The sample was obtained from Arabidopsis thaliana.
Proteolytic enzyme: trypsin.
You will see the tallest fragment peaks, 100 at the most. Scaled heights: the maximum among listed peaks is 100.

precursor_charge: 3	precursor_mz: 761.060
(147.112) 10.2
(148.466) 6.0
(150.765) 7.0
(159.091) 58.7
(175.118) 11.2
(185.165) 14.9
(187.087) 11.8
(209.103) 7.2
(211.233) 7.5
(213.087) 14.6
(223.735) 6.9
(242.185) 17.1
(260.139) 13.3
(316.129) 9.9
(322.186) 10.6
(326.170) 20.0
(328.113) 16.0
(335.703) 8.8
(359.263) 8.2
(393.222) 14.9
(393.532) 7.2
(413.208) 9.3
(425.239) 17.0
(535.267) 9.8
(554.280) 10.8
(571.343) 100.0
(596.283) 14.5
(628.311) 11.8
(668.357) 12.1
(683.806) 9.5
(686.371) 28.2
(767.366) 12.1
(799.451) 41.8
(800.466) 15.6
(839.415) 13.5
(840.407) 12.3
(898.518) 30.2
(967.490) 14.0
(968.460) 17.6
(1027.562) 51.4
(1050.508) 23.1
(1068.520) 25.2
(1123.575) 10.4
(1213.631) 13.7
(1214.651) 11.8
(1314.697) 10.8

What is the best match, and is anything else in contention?
LAHAFQNGQTWEVIDPDIVK
Confidence: confident, 99%

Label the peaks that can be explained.
y(1): 147.112
W immonium: 159.091
internal-AH: 209.103
internal-DP: 213.087
internal-WE: 316.129
b(3): 322.186
b(6)-NH3²⁺: 326.170
internal-DPD: 328.113
y(3): 359.263
b(4): 393.222
internal-VIDP: 425.239
y(5): 571.343
b(6): 668.357
b(12)-NH3²⁺: 683.806
y(6): 686.371
y(7): 799.451
b(8): 839.415
y(8): 898.518
y(9): 1027.562
b(10)-H2O: 1050.508
b(10): 1068.520
y(10): 1213.631
y(11): 1314.697

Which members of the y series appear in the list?
y1, y3, y5, y6, y7, y8, y9, y10 and y11.